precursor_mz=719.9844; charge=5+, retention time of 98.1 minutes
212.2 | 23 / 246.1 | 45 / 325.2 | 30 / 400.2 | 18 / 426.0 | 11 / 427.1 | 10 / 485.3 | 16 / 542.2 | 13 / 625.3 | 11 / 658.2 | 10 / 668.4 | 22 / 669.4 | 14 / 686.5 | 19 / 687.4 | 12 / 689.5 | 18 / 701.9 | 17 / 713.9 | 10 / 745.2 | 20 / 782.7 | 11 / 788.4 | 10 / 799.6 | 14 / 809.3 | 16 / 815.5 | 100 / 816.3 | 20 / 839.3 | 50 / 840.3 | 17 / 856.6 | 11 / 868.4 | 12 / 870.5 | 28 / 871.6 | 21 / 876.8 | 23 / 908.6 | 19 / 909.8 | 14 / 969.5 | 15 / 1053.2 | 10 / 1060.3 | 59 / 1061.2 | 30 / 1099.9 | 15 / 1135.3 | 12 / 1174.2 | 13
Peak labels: y2 +AR 246.1 | y6 689.5 | y7 +V 788.4 | y18^2 1060.3 | y19^3 +L 745.2 | y21^3 +PN 815.5 | y22^3 +A 839.3 | y23^3 +I 876.8 | b6 686.5 | b7 +L 799.6 | b7^2 400.2 | b8 +A 870.5 | b9 +V 969.5 | b9^2 485.3 | b10^2 +I 542.2 | b16^2 868.4 | b6-H2O 668.4
Top hit: [Carbamyl]-HGFTSLLAVIAPNLPC[Carbamidomethyl]KPNTLMFNKVTINDAR (0.30)
Observed mass: 3594.886 Da

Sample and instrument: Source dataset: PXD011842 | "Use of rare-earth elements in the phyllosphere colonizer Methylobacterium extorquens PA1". Species: Methylorubrum extorquens PA1. Experimental condition: strain: PA1; material: bacterial cells. Protease: trypsin. Instrument used: Orbitrap Fusion. Fragmentation used: HCD. Low-resolution MS/MS; allow 0.5 m/z on fragment masses.